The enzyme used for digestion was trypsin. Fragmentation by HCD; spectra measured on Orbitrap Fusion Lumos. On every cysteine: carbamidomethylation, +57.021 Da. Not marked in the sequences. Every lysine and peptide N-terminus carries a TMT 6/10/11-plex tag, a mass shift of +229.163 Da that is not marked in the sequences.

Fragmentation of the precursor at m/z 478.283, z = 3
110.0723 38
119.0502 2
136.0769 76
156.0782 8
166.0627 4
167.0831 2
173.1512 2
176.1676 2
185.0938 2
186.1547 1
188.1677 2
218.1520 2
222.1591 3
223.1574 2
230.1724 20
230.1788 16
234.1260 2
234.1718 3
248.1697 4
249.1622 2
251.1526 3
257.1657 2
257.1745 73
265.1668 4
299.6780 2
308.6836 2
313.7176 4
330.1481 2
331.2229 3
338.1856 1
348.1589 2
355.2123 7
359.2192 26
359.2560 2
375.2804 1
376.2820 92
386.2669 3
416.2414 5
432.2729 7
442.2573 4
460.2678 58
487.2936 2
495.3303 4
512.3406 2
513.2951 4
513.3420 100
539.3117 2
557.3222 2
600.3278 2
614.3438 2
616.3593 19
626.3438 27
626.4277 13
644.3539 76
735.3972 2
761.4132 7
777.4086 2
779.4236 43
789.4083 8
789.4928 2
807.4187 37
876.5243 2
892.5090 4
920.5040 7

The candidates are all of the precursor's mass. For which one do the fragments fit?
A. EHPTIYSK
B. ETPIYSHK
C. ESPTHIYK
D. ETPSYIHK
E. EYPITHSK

ETPSYIHK, candidate D.

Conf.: 0.99
Peak annotations: y2 513.34, y1 376.28, Imm-Y 136.08, b4 644.35, y2++ 257.17, b2 460.27, a5 779.42, Imm-H 110.07, b5 807.42, b4-H2O 626.34, b1 359.22, cleaved tag 230.17, a4 616.36, y3 626.43, b5-H2O 789.41, a2 432.27, b6 920.50, a6 892.51, b2-H2O 442.26, y3++ 313.72, y2-H2O 495.33, a1 331.22, IH internal 251.15, PSY internal 348.16, y4 789.49, y6++ 487.29, y5 876.52, PS-H2O internal 167.08, b3 557.32, PS internal 185.09, b3-H2O 539.31, PSY-H2O internal 330.15, IH-CO internal 223.16, y1-NH3 359.26